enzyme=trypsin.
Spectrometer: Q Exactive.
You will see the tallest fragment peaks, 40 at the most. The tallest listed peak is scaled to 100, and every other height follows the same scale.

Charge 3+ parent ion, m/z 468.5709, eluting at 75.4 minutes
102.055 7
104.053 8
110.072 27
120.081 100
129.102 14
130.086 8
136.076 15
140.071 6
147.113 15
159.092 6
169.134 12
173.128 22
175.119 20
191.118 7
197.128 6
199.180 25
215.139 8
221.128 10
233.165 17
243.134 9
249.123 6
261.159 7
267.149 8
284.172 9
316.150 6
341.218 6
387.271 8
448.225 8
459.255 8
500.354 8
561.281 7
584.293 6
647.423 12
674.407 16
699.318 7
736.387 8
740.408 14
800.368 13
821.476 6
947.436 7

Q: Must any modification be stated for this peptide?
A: The answer is no.

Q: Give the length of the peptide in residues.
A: 11 residues long.

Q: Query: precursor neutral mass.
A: 1402.691 Da, found by subtracting 1.00728 from the m/z and multiplying the difference by 3.

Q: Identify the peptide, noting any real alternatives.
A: LLETFTDNWHK, almost certain, 99%

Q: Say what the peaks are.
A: 147.113 y1+; 284.172 y2+; 584.293 y4+; 699.318 y5+; 800.368 y6+; 947.436 y7+; 129.102 y1-H2O+; 130.086 y1-NH3+; 199.180 a2+; 215.139 int LE-CO; 221.128 int TF-CO; 243.134 int LE; 249.123 int TF; 102.055 imm(E); 110.072 imm(H); 120.081 imm(F); 159.092 imm(W)